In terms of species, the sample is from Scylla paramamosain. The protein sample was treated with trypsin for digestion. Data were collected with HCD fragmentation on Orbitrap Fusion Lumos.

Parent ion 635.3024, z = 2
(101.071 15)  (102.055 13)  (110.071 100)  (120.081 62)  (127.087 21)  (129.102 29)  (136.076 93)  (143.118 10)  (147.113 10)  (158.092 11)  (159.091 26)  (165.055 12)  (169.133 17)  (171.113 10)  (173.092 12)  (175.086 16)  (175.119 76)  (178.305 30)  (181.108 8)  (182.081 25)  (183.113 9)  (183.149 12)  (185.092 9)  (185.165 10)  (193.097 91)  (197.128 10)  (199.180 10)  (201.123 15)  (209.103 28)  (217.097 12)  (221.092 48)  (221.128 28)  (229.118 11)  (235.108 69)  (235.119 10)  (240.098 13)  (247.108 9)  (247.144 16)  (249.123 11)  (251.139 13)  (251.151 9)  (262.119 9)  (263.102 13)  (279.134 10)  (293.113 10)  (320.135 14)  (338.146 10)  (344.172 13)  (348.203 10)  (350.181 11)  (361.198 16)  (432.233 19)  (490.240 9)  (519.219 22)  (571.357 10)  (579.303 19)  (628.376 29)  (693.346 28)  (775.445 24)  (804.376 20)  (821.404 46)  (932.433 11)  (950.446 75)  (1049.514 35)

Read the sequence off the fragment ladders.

Precursor (2+) at m/z 635.3024: neutral mass 1268.590 Da.

y series read C-terminus first; origin at water plus a proton (19.018):
y1 175.119: +156.101 = R
y2 361.198: +186.079 = W
y3 432.233: +71.035 = A
y4 579.303: +147.070 = F
y5 693.346: +114.043 = N
y6 821.404: +128.058 = Q
y7 950.446: +129.042 = E
y8 1049.514: +99.068 = V
Spacing between the final y ion and MH+: 220.08 = maybe G + Y; order not shown

From these steps alone: [220.08]VEQNFAWR.

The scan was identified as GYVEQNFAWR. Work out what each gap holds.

GY accounts for the 220.08 gap (calc. 220.085).
Peptide mass: 1268.594 Da (calculated).

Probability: 0.99
Matched peaks:
175.119,y_1
361.198,y_2
432.233,y_3
579.303,y_4
693.346,y_5
821.404,y_6
950.446,y_7
1049.514,y_8
221.092,b_2
158.092,y_1-NH3
344.172,y_2-NH3
804.376,y_6-NH3
932.433,y_7-H2O
193.097,a_2
201.123,int. VE-CO
229.118,int. VE
262.119,int. NF
519.219,int. EQNF
101.071,Imm-Q
102.055,Imm-E
120.081,Imm-F
136.076,Imm-Y
159.091,Imm-W